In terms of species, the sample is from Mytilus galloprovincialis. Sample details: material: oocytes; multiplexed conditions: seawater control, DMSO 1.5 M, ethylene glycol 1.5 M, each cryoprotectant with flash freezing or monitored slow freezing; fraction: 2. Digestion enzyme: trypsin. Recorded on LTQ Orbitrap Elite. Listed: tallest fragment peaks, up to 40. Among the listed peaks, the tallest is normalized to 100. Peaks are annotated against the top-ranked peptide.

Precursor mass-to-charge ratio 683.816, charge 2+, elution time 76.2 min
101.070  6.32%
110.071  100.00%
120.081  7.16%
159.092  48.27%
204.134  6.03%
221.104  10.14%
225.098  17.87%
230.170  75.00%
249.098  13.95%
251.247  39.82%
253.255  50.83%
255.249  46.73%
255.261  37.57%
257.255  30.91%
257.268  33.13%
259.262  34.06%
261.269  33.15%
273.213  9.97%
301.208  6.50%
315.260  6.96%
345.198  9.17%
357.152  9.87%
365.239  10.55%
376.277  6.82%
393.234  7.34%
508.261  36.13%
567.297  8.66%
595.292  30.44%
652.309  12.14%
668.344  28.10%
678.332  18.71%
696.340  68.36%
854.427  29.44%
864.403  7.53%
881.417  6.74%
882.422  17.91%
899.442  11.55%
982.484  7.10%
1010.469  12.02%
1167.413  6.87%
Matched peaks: imm(Q) 101.07, imm(H) 110.07, imm(W) 159.09, whole tag 230.17, y(3) 357.15, a(1) 365.24, b(1) 393.23, b(2) 508.26, a(3) 567.30, b(3) 595.29, a(4) 668.34, b(4)-H2O 678.33, b(4) 696.34, a(5) 854.43, b(5)-H2O 864.40, b(5) 882.42
Top hit: (+229.16)-YDSTWQHSN
How sure: 0.99
Monoisotopic mass: 1365.6152 Da; Explained intensity: 52%; Backbone bonds with an ion: 6 of 8; Peptide ends: one end was not made by the enzyme; Residues the ladder does not order: H7-N9